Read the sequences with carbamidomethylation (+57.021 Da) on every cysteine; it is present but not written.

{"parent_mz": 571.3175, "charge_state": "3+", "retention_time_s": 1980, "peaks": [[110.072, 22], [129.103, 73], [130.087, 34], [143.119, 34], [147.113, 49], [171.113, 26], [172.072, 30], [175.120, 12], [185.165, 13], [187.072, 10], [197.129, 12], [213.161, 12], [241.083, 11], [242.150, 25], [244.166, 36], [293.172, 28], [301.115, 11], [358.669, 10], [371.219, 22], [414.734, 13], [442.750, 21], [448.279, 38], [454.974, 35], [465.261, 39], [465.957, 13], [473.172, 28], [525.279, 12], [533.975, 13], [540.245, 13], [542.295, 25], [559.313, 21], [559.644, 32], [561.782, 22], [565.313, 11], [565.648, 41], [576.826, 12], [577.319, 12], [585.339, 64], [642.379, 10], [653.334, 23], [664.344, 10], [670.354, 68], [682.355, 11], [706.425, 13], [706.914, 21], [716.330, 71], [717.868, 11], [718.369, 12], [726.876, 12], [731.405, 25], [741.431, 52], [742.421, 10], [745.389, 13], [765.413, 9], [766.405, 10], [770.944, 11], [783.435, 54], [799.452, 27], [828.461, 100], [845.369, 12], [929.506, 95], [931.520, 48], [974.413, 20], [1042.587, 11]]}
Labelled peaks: 147.11 (y1 +K), 448.28 (y4 +STI), 585.34 (y5 +H), 293.17 (y5^2), 741.43 (y7 +GV), 371.22 (y7^2), 828.46 (y8 +S), 414.73 (y8^2), 929.51 (y9 +T), 465.26 (y9^2), 1042.59 (y10 +L), 642.38 (y12^2 +LQ), 706.43 (y13^2 +K), 770.94 (y14^2 +E), 799.45 (y15^2 +G), 172.07 (b2 +NG), 301.12 (b3 +E), 542.30 (b5 +KL), 670.35 (b6 +Q), 783.44 (b7 +L), 442.75 (b8^2 +T), 726.88 (b14^2), 129.10 (y1-H2O), 130.09 (y1-NH3), 576.83 (y11-H2O^2), 577.32 (y11-NH3^2), 653.33 (b6-NH3), 766.41 (b7-NH3), 717.87 (b14-H2O^2), 718.37 (b14-NH3^2), 565.31 (p-H2O^3), 565.65 (p-NH3^3), 187.07 (int(GE)), 242.15 (int(LQ)), 110.07 (imm(H))
Putative IDs:
1. NGEKLQLTSGVHSTIK (prob. 99%)
Mods: none
Bond coverage: 13 of 15
Protein match: Interferon-inducible protein AIM2 (AIM2, O14862)
Neutral mass: 1710.931 Da

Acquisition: Organism: Homo sapiens. Protein cleavage by trypsin. Fragmentation mode: HCD.